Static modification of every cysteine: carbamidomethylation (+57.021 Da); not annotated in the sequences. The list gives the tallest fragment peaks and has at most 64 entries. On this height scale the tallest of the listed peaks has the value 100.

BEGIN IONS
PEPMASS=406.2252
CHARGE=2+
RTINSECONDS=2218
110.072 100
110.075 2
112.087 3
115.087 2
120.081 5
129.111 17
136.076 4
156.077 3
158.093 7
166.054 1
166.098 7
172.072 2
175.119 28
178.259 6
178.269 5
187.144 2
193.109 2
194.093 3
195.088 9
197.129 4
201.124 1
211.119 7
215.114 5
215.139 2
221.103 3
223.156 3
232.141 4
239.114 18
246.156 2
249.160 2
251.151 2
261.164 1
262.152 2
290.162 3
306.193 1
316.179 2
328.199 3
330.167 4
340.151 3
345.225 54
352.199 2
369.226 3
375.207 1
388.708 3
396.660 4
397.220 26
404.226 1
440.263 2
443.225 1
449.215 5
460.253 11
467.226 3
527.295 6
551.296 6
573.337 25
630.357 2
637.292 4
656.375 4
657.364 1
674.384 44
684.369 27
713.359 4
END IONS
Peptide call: HTLDIGR
Match probability: 99%
PTMs: none
Precursor error: +1.3 ppm
Matched intensity: 71%
Bonds covered: 6 of 6
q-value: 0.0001
From protein: Probable beta-alanine-pyruvate aminotransferase protein (RHE_PF00434, Q2JYL2)
Protein positions: 182-188
Organism: Rhizobium etli
Measured neutral mass: 810.436 Da
Residues whose order the peaks leave open: none
What each peak is: 175.119 = y1, 232.141 = y2, 345.225 = y3, 460.253 = y4, 573.337 = y5, 674.384 = y6, 239.114 = b2, 352.199 = b3, 467.226 = b4, 158.093 = y1-17, 215.114 = y2-17, 328.199 = y3-17, 443.225 = y4-17, 656.375 = y6-18, 657.364 = y6-17, 221.103 = b2-18, 449.215 = b4-18, 211.119 = a2, 397.220 = prec-18(2+), 187.144 = TL-28 internal, 197.129 = TL-18 internal, 215.139 = TL internal, 330.167 = TLD internal, 110.072 = immonium H, 112.087 = immonium R-17

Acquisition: The sample was obtained from Rhizobium etli CFN 42. Sample conditions: strain: CFN42; material: free-living cells; setting: free-living culture; time: 6 h growth; medium: minimal medium with ammonium chloride and succinate. The enzyme used for digestion was trypsin. Fragmentation was carried out by HCD, with LTQ as the instrument.